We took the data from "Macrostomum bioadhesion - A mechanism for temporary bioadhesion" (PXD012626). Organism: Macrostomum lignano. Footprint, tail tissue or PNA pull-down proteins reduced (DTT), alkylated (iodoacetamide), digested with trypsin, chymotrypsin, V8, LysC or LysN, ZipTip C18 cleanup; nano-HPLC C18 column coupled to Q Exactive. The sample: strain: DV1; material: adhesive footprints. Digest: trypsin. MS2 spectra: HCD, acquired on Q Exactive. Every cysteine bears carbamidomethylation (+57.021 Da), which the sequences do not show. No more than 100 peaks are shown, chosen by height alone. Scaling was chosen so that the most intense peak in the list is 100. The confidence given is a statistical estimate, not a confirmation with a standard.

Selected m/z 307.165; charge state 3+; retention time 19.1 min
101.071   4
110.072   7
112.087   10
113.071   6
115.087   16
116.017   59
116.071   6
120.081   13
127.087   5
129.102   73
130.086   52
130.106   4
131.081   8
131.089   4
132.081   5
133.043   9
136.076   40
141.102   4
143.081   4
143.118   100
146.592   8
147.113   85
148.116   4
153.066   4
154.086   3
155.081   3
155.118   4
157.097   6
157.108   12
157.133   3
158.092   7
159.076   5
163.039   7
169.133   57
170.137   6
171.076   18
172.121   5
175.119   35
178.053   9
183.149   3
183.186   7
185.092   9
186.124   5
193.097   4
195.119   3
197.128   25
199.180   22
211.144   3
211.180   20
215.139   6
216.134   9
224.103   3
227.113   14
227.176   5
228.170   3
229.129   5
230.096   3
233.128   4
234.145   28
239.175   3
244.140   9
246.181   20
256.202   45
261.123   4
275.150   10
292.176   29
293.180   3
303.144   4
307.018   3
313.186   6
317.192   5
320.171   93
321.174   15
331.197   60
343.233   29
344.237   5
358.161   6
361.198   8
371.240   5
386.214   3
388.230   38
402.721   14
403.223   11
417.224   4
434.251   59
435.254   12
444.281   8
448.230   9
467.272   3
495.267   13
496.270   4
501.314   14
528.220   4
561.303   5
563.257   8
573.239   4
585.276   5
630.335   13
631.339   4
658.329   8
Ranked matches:
1) RYPCPVK, 90%
Modifications: only the fixed ones | Elemental formula: C41H66N12O10S | Residues whose order the peaks leave open: R1-Y2
What each peak is: {"320.171": "b2", "147.113": "y1", "129.102": "y1-H2O", "130.086": "y1-NH3", "136.076": "immonium Y", "292.176": "a2", "343.233": "y3", "246.181": "y2", "321.174": "b2 13C", "112.087": "immonium R-NH3", "133.043": "immonium C(cam)", "344.237": "y3 13C", "172.121": "y3²⁺", "131.089": "y1-NH3 13C", "417.224": "b3", "148.116": "y1 13C", "303.144": "b2-NH3", "130.106": "y1-H2O 13C", "228.170": "y2-H2O", "293.180": "a2 13C"}